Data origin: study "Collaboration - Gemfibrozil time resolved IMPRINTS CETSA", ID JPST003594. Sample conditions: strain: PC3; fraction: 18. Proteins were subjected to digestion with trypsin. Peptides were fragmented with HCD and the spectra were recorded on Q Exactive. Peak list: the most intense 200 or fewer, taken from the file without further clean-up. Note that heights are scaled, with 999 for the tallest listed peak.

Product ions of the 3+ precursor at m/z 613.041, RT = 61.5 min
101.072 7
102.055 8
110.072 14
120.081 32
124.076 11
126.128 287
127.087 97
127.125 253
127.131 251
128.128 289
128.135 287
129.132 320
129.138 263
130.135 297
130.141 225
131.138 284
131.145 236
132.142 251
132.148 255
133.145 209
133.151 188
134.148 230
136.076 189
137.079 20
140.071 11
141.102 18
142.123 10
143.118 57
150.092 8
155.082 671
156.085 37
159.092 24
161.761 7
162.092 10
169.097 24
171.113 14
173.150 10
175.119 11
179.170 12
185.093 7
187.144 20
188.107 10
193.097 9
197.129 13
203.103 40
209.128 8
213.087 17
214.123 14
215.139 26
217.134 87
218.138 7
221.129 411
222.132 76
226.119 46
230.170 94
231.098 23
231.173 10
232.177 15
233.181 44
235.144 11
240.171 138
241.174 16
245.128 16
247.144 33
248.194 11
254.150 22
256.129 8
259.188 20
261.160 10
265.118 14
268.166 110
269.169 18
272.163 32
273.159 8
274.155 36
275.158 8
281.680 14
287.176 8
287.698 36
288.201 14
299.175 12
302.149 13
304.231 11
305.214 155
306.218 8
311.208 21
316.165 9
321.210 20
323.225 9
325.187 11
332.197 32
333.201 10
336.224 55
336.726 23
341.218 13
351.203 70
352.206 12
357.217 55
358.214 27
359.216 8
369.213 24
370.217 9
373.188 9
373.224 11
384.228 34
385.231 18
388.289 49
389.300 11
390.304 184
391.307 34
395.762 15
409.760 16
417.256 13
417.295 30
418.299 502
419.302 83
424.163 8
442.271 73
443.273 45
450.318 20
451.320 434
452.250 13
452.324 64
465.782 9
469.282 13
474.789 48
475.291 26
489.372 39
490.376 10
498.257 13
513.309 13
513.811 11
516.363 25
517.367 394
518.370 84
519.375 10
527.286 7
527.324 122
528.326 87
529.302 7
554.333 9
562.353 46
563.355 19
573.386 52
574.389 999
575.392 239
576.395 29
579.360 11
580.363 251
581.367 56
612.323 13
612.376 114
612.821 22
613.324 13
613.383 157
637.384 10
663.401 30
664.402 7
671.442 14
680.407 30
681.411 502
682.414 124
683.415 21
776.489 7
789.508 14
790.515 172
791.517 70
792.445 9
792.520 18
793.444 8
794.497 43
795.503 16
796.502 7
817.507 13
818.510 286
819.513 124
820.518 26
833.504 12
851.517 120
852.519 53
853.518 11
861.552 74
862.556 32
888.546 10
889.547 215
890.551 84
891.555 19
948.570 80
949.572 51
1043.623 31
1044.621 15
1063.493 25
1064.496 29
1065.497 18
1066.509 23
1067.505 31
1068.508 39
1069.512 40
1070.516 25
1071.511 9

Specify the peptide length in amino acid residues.
It contains 12 residues.

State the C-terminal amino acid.
Lysine, i.e. K.

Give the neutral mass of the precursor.
The value is 1836.101 Da, the product of (m/z − 1.00728) and 3.

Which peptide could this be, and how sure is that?
(tmtpro)-LVGPFAPGITEK(tmtpro) (0.99)

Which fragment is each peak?
574.389 is b3, 155.082 is internal GP, 681.411 is y3, 418.299 is b1, 451.320 is y1, 517.367 is b2, 129.132 is reporter, 130.135 is reporter, 128.128 is reporter, 126.128 is reporter, 128.135 is reporter, 818.510 is b5, 131.138 is reporter, 129.138 is reporter, 132.148 is reporter, 127.125 is reporter, 580.363 is y2, 127.131 is reporter, 132.142 is reporter, 575.392 is b3 M+1, 131.145 is reporter, 134.148 is reporter, 130.141 is reporter, 889.547 is b6, 133.145 is reporter, 133.151 is reporter, 390.304 is a1, 790.515 is a5, 305.214 is whole tag, 682.414 is y3 M+1, 819.513 is b5 M+1, 851.517 is y5, 268.166 is internal PGI, 127.087 is internal GP-CO, 217.134 is internal PF-CO, 890.551 is b6 M+1, 518.370 is b2 M+1, 419.302 is b1 M+1, 948.570 is y6, 861.552 is a6, 791.517 is a5 M+1, 452.324 is y1 M+1, 143.118 is internal GI-CO, 581.367 is y2 M+1, 852.519 is y5 M+1, 949.572 is y6 M+1, 474.789 is y6 2+, 562.353 is y2-H2O, 226.119 is internal APG, 794.497 is y4, 203.103 is internal TE-CO, 489.372 is a2, 156.085 is internal GP M+1, 391.307 is a1 M+1, 862.556 is a6 M+1, 120.081 is imm. F, 272.163 is internal GIT, 1043.623 is b8, 663.401 is y3-H2O, 576.395 is b3 M+2, 475.291 is y6 2+ M+1, 820.518 is b5 M+2, 215.139 is internal IT, 169.097 is internal AP, 369.213 is internal PGIT, 231.098 is internal TE, 254.150 is internal VGP, 683.415 is y3 M+2, 187.144 is internal IT-CO, 891.555 is b6 M+2, 563.355 is y2-H2O M+1, 792.520 is a5 M+2, 269.169 is internal PGI M+1, 141.102 is internal AP-CO, 213.087 is internal TE-H2O, 245.128 is internal PF, 795.503 is y4 M+1, 1044.621 is b8 M+1, 171.113 is internal GI, 671.442 is b4, 281.680 is y2-H2O 2+, 417.256 is y5-H2O 2+, 498.257 is internal PGITE, 197.129 is internal IT-H2O, 302.149 is internal GPF, 833.504 is y5-H2O, 853.518 is y5 M+2, 490.376 is a2 M+1, 519.375 is b2 M+2, 465.782 is y6-H2O 2+, 370.217 is internal PGIT M+1, 316.165 is internal PFA, 373.188 is internal GPFA, 102.055 is imm. E, 306.218 is whole tag M+1, 796.502 is y4 M+2, 664.402 is y3-H2O M+1, 218.138 is internal PF-CO M+1, 776.489 is y4-H2O

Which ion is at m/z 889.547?
The signal at m/z 889.547 is annotated b6: the first 6 residues (LVGPFA), charge 1+.

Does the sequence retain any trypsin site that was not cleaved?
None present.